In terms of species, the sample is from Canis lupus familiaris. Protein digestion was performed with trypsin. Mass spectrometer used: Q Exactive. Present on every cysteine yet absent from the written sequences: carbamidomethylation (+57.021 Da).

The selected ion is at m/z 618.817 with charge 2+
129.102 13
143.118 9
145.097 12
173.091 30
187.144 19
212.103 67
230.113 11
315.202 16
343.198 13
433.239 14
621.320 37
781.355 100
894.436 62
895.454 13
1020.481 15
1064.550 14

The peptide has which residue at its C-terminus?
K, that is, lysine.

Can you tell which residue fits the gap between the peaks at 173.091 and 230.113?
Taking the difference yields 57.022, in agreement with glycine (G), residue mass 57.021.

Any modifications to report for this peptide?
None.

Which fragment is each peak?
| m/z | ion |
|---|---|
| 433.24 | y4 |
| 621.32 | y6 +ST |
| 781.36 | y7 +C |
| 894.44 | y8 +L |
| 1064.55 | y10 +GL |
| 173.09 | b2 +AT |
| 230.11 | b3 +G |
| 343.20 | b4 +L |
| 129.10 | y1-18 |
| 212.10 | b3-18 |
| 145.10 | a2 |
| 315.20 | a4 |

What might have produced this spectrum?
  ATGLLCSTTQGK | 0.99

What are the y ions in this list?
y4, y6, y7, y8 and y10.

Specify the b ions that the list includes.
b2, b3 and b4.